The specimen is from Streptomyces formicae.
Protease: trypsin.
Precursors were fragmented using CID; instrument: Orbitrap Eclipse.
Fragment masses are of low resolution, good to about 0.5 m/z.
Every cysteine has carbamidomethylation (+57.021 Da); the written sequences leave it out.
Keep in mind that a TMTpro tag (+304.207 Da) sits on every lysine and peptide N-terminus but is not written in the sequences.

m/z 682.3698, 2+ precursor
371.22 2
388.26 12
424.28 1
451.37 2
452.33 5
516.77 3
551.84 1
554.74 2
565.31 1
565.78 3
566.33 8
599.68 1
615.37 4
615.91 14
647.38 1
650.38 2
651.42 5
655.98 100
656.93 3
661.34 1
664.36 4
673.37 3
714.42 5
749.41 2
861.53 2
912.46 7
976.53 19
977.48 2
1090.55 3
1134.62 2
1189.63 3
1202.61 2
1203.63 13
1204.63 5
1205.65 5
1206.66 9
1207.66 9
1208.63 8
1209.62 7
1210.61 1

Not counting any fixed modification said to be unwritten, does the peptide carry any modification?
No, none to report.

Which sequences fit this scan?
FYVFDNVR, very high

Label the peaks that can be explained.
388.26 y3
424.28 a1
452.33 b1
615.37 b2
673.37 prec-H2O^2
714.42 b3
861.53 b4
912.46 y7
976.53 b5
977.48 b5 iso1
1090.55 b6
1189.63 b7